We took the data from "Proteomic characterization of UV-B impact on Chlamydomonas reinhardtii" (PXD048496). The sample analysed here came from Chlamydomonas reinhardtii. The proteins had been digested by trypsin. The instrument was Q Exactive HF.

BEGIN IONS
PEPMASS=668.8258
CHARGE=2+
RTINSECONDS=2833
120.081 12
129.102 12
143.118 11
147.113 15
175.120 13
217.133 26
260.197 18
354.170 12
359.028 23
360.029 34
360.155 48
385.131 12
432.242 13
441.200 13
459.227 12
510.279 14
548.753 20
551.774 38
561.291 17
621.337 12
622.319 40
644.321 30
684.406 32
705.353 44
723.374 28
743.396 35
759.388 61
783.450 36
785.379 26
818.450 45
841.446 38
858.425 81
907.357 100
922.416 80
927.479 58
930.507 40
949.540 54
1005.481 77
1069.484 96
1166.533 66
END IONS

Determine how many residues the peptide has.
It has 12 residues.

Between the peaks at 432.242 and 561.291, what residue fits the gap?
The peaks are 129.049 apart, matching glutamate (E) with residue mass 129.043.

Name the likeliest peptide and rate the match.
GLPFDVM[Oxidation]EGDIK
Match probability: 0.99
Close rivals: none

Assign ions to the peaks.
y1 at 147.113, y2 at 260.197, y4 at 432.242, y5 at 561.291, y8 at 922.416, y9 at 1069.484, y10 at 1166.533, y1-H2O at 129.102, y6-CH4SO at 644.321, y7-CH4SO at 743.396, y9-CH4SO at 1005.481, a2 at 143.118, internal PFD at 360.155, imm. F at 120.081